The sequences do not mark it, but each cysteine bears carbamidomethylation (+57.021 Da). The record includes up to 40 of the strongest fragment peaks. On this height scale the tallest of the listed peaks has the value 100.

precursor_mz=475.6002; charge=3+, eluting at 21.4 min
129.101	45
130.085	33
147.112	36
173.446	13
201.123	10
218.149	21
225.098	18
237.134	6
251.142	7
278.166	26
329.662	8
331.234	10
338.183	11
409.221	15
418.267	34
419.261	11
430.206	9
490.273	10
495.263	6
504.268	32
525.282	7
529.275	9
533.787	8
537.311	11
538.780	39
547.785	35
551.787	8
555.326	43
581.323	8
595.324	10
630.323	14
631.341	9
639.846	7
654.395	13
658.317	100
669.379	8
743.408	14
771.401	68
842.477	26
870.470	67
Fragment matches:
| m/z | ion |
|---|---|
| 129.101 | y1-H2O |
| 130.085 | y1-NH3 |
| 147.112 | y1 |
| 201.123 | y2-NH3 |
| 218.149 | y2 |
| 225.098 | int HS |
| 237.134 | int VH |
| 278.166 | y5^2+ |
| 329.662 | b6^2+ |
| 331.234 | y3 |
| 338.183 | int HSL |
| 409.221 | int HSLA |
| 418.267 | y4 |
| 430.206 | b4 |
| 495.263 | b9-H2O^2+ |
| 504.268 | b9^2+ |
| 529.275 | b5 |
| 537.311 | y5-H2O |
| 538.780 | b10-H2O^2+ |
| 547.785 | b10^2+ |
| 555.326 | y5 |
| 595.324 | b11-H2O^2+ |
| 630.323 | a6 |
| 639.846 | b12^2+ |
| 654.395 | y6 |
| 658.317 | b6 |
| 669.379 | y12^2+ |
| 743.408 | a7 |
| 771.401 | b7 |
| 842.477 | a8 |
| 870.470 | b8 |
Peptide call: SGERVEIVHSLAK
Probability correct: 99%
Modifications: none
Formula: C61H105N19O20
Calculated mass: 1423.7783 Da
Matched intensity: 91%
Backbone bonds with an ion: 10 of 12
Protein: Aspartate--ammonia ligase (asnA, P58824)
Taxon: Fusobacterium nucleatum
Measured neutral mass: 1423.779 Da
Order taken from the database: G2-R4

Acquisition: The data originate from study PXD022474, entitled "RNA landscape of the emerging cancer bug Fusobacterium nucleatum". Origin (species): Fusobacterium nucleatum subsp. nucleatum ATCC 23726. Sample conditions: strain: ATCC 23726. Protease for the digest: trypsin. Instrument = Orbitrap Fusion; fragmentation = HCD.